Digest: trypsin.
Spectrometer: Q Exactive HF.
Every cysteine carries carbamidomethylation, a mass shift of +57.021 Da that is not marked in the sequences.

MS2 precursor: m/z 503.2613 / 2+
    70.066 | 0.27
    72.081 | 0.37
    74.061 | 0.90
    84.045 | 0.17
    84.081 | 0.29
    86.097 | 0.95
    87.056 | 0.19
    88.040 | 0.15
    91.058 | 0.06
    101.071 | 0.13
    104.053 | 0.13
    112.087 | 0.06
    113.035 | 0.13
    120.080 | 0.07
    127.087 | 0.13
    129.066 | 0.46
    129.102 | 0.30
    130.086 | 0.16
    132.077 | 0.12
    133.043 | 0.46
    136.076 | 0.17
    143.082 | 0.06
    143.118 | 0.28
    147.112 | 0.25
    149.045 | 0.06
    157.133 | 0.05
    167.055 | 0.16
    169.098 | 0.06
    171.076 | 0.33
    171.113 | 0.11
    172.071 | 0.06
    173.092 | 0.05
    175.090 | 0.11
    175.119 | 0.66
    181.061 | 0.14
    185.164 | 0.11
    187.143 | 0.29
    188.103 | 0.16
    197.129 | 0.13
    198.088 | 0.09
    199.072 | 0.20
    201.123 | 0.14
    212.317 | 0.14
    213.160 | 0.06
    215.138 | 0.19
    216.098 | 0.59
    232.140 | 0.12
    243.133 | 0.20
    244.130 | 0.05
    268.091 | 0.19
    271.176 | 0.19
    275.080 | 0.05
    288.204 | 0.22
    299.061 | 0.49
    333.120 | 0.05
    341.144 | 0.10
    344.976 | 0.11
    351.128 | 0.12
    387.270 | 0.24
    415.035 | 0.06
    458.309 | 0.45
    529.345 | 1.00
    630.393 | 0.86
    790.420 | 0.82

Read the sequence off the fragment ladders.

Precursor at m/z 503.2613 and 2+, hence neutral mass 1004.508 Da.

y ions in order from the C-terminus, measured from water plus a proton (19.018):
y1 175.119: +156.101 = R
y2 288.204: +113.085 = L/I
y3 387.270: +99.066 = V
y4 458.309: +71.039 = A
y5 529.345: +71.036 = A
y6 630.393: +101.048 = T
y7 790.420: +160.027 = C(+57.02)
Gap from the last y ion to MH+: 215.10 = a gap (could be N + T, or Q + S, in either order)

Partial sequence: <215.10>CTAAVLR. Leu and Ile weigh the same, so both are written L.

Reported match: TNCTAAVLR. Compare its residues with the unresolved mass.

The gap of 215.10 is TN, calculated 215.091.
Total: 1004.507 Da calculated, 1004.508 Da from the precursor.

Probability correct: 99%
What each peak is: 72.08 (immonium V), 74.06 (a1), 86.10 (immonium L/I), 87.06 (immonium N), 112.09 (immonium R-NH3), 133.04 (immonium C(cam)), 143.08 (internal-AA), 143.12 (internal-AV-CO), 171.11 (internal-AV), 173.09 (internal-TA), 175.12 (y1), 185.16 (internal-VL-CO), 188.10 (a2), 198.09 (b2-H2O), 199.07 (b2-NH3), 213.16 (internal-VL), 216.10 (b2), 244.13 (internal-TAA), 271.18 (y2-NH3), 275.08 (internal-NC), 288.20 (y2), 333.12 (internal-CTA), 387.27 (y3), 458.31 (y4), 529.35 (y5), 630.39 (y6), 790.42 (y7)